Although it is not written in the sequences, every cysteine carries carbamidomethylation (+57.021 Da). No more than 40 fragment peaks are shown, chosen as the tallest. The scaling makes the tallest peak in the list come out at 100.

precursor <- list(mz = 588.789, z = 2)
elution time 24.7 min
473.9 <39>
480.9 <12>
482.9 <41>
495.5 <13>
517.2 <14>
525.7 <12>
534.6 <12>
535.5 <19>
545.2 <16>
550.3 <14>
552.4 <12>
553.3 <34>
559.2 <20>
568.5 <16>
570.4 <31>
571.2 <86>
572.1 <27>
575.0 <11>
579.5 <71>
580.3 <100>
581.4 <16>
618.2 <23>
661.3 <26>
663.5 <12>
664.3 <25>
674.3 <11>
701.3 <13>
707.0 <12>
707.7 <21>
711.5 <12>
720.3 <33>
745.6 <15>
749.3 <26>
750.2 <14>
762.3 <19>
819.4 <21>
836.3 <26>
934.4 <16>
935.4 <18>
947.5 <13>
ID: VLQSMDQEAR
Confidence: 0.70
Also possible: other 0.30
Peak annotations: 482.9 -> y8²⁺, 559.2 -> b5, 579.5 -> p-H2O²⁺, 618.2 -> y5, 674.3 -> b6, 749.3 -> y6, 750.2 -> y6 iso1, 836.3 -> y7

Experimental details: Protein cleavage by trypsin. Precursor fragmentation: CID. The fragment scans are low resolution (about ±0.5 m/z).